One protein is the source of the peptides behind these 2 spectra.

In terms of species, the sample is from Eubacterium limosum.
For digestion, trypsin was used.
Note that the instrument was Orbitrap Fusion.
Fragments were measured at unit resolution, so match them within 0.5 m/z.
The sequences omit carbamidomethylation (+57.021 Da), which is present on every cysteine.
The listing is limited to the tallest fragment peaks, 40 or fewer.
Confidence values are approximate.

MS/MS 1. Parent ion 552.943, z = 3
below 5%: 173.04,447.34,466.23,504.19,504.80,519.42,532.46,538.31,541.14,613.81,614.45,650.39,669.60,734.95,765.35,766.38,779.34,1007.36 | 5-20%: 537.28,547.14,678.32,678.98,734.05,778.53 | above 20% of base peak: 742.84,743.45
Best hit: TAEEEGFKDIAATFK
Certainty: 0.99
Explained peaks: 173.04 b2, 466.23 y4, 537.28 y5, 538.31 y5 M+1, 547.14 precursor-H2O+++, 613.81 y11++, 650.39 y6, 678.32 y12++, 734.05 y13-H2O++, 742.84 y13++, 765.35 y7, 766.38 y7 M+1, 778.53 y14++, 1007.36 b9

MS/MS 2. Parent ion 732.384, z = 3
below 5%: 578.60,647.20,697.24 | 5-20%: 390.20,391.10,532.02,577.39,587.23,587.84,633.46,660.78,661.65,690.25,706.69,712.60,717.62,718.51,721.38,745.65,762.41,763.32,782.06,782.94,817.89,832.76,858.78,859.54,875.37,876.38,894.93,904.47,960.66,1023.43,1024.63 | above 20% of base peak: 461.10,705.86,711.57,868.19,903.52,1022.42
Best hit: KEGYVQIQNIFLETAANEK
Certainty: 0.99
Explained peaks: 390.20 y3, 391.10 y3 M+1, 461.10 y4, 532.02 y5, 577.39 b5, 587.23 b10++, 633.46 y6, 660.78 b11++, 717.62 b12++, 745.65 y13++, 762.41 y7, 763.32 y7 M+1, 782.06 b13++, 868.19 b15++, 875.37 y8, 876.38 y8 M+1, 903.52 b16++, 1022.42 y9, 1023.43 y9 M+1

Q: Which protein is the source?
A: Rubrerythrin family protein (B2M23_05680, A0AAC9QSX9).

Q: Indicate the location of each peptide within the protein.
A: KEGYVQIQNIFLETAANEK (36-54), TAEEEGFKDIAATFK (116-130).

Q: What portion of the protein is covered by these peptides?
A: That is 34 of 199 residues, so 17%.